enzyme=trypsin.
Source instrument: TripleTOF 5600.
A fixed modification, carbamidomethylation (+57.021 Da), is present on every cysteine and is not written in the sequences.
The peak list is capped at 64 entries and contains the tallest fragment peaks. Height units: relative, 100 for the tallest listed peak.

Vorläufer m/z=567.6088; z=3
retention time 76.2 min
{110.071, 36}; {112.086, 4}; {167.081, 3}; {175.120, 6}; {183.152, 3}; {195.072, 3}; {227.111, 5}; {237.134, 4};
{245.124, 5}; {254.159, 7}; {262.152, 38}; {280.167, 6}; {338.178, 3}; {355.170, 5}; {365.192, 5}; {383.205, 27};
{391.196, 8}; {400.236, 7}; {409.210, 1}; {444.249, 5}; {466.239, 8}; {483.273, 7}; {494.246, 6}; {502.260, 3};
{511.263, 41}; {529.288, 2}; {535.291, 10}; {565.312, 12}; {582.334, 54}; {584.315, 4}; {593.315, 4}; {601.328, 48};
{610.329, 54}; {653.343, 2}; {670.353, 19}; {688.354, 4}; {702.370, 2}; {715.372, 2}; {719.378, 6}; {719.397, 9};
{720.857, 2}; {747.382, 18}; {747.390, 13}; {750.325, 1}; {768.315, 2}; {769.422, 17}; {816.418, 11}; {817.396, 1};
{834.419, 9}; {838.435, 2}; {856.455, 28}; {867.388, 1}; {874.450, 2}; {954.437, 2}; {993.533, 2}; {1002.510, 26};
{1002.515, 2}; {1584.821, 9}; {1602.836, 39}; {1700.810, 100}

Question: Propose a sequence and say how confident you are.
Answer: RPEQVHSVS(ph)PIESR (confidence 0.99)

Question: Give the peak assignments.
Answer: 175.120 [y1], 262.152 [y2], 391.196 [y3], 601.328 [y5], 768.315 [y6], 867.388 [y7], 954.437 [y8], 254.159 [b2], 383.205 [b3], 511.263 [b4], 610.329 [b5], 747.390 [b6], 834.419 [b7], 245.124 [y2-NH3], 584.315 [y5-NH3], 670.353 [y6-H3PO4], 750.325 [y6-H2O], 769.422 [y7-H3PO4], 856.455 [y8-H3PO4], 237.134 [b2-NH3], 365.192 [b3-H2O], 593.315 [b5-NH3], 816.418 [b7-H2O], 817.396 [b7-NH3], 1002.510 [b9-H3PO4], 582.334 [a5], 719.397 [a6], 1700.810 [p], 110.071 [immonium H], 112.086 [immonium R-NH3]